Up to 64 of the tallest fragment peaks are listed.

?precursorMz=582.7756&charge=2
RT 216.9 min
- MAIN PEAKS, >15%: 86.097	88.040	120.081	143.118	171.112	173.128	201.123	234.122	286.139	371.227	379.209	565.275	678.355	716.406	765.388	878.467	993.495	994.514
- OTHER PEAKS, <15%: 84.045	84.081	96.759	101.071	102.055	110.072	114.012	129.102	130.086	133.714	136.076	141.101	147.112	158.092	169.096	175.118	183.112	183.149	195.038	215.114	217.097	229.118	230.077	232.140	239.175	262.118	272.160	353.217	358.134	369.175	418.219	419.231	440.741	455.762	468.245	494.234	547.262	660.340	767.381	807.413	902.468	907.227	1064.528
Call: DNQFLEWGR
Match probability: 99%
Mods: none
Molecular formula: C52H73N15O16
Precursor mass error: +0.6 ppm
Share of listed intensity explained: 21%
Protein match: MAGUK p55 subfamily member 2 (TRIADDRAFT_63748, B3RRY4)
Residues: 426-434
Residues whose order the peaks leave open: D1-N2
Peak assignments: 84.045 [imm E-18]; 86.097 [imm L/I]; 88.040 [a1]; 101.071 [imm Q]; 102.055 [imm E]; 120.081 [imm F]; 158.092 [y1-17]; 175.118 [y1]; 215.114 [y2-17]; 230.077 [b2]; 232.140 [y2]; 358.134 [b3]; 418.219 [y3]; 547.262 [y4]; 660.340 [y5]; 807.413 [y6]
Further peaks fit a co-eluting peptide: VADISLADFGR (2+, m/z 582.31): 171.112 [b2]; 286.139 [b3]; 379.209 [y3]; 494.234 [y4]; 565.275 [y5]; 678.355 [y6]; 765.388 [y7]; 878.467 [y8]; 993.495 [y9]

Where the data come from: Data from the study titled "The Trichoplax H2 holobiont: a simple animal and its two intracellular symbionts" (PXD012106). The analysed material came from Trichoplax sp. H2. Conditions of this sample: material: whole animals. Proteolytic enzyme: trypsin. Instrument: Q Exactive (fragmentation by HCD).